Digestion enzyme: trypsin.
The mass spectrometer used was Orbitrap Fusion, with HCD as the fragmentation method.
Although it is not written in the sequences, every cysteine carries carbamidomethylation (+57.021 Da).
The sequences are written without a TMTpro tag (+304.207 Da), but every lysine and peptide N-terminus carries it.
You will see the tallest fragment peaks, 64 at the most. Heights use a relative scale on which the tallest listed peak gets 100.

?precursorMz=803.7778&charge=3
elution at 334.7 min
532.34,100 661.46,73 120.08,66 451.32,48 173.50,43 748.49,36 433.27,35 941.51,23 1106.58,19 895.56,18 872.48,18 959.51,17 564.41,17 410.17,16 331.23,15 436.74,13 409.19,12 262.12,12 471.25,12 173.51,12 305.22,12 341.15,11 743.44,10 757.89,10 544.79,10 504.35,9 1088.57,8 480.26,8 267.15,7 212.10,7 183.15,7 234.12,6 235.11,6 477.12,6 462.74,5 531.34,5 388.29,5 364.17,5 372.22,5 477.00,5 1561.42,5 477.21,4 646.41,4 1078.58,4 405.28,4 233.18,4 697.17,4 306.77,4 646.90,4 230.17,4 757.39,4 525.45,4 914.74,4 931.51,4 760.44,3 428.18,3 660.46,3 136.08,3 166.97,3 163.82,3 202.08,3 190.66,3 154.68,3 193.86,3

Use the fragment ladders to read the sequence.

The neutral mass is 2408.312 Da for the 3+ precursor at m/z 803.7778.

The y ladder begins at 19.018 (water plus a proton) and is read from the C-terminus:
y1 451.32: +432.30 = K(+304.21)
y2 564.41: +113.09 = L/I
y3 661.46: +97.05 = P
y4 748.49: +87.03 = S
y5 895.56: +147.07 = F
Between the last y ion and the whole peptide (MH+): 1513.76 = an open gap

The b ladder begins at 1.007 (a proton) and is read from the N-terminus:
b1 433.27: +432.26 = Q with the terminal +304.21
b2 532.34: +99.07 = V
b4 743.44: +211.10 = a gap that could be N + P
b5 872.48: +129.04 = E
b6 959.51: +87.03 = S
b7 1106.58: +147.07 = F

From b 1106.58, y 895.56 and the neutral mass: 408.19 = an open gap

From these steps alone: QV<gap 211.10>ESF<gap 408.19>FSPLK. L is written for L/I.

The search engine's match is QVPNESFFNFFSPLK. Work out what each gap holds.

211.10 = PN (calculated 211.096)
408.19 = FNF (calculated 408.180)
Whole peptide: calculated 2408.303 Da, measured 2408.312.

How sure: 0.99
Fragment annotation: 451.32 (y1); 564.41 (y2); 661.46 (y3); 331.23 (y3++); 748.49 (y4); 895.56 (y5); 433.27 (b1); 532.34 (b2); 743.44 (b4); 872.48 (b5); 959.51 (b6); 1106.58 (b7); 941.51 (b6-H2O); 1088.57 (b7-H2O); 405.28 (a1); 504.35 (a2); 1078.58 (a7); 212.10 (internal PN); 234.12 (internal FN-CO); 235.11 (internal SF); 262.12 (internal FN); 341.15 (internal PNE); 409.19 (internal FFN); 428.18 (internal PNES); 120.08 (F immonium); 305.22 (intact tag)